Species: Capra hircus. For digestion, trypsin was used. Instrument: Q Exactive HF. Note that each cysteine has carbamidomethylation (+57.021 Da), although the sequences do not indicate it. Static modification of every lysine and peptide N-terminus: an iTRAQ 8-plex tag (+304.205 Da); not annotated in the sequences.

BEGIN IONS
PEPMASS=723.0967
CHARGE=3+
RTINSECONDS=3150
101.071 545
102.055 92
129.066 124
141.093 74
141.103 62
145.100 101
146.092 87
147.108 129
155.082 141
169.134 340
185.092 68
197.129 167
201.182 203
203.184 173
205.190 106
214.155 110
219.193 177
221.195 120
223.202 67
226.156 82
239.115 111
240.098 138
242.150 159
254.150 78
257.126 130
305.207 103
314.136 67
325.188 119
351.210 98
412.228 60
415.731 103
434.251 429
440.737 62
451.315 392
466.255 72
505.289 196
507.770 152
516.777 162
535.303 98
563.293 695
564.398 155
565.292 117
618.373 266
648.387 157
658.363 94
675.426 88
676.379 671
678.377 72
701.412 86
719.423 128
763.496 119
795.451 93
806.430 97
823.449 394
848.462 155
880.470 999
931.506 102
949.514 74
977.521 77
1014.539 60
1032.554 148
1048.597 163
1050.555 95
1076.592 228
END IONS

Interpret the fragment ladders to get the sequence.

The precursor ion at m/z 723.0967 carries charge 3+, so its neutral mass is 2166.268 Da.

Here is the y series, read from the C-terminus and starting from water plus a proton (19.018):
y1 451.315: +432.297 = K(+304.21)
y2 564.398: +113.083 = L/I
y4 763.496: +199.098 = maybe A + Q; order not shown
Whole peptide (MH+) minus the last y ion: 1403.78 = residues not identified by this step

Beginning at a proton (1.007), read the b ions from the N-terminus:
b1 434.251: +433.244 = E with the terminal +304.21
b2 505.289: +71.038 = A
b3 618.373: +113.084 = L/I
b4 719.423: +101.050 = T
b5 848.462: +129.039 = E
b6 949.514: +101.052 = T
b7 1050.555: +101.041 = T

Given the precursor mass, the b ion at 1050.555 and the y ion at 763.496 break bonds that are 354.23 apart: residues not identified by this step

Reading, N- to C-terminus: EALTETT<354.23><199.098>LK (unresolved stretches are given as masses). Mass does not tell L from I, so L stands for either.

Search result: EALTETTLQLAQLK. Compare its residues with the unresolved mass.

Gap 354.23 -> LQL (354.227)
Gap 199.098 -> AQ (199.096)
Calculated mass 2166.272 Da; observed 2166.268 Da.

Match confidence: confident, 99%
Identified fragments:
mz,ion
101.071,imm(Q)
434.251,b1
451.315,y1
618.373,b3
505.289,b2
564.398,y2
848.462,b5
1032.554,b7-H2O
719.423,b4
763.496,y4
931.506,b6-H2O
1050.555,b7
102.055,imm(E)
675.426,y3-NH3
701.412,b4-H2O
949.514,b6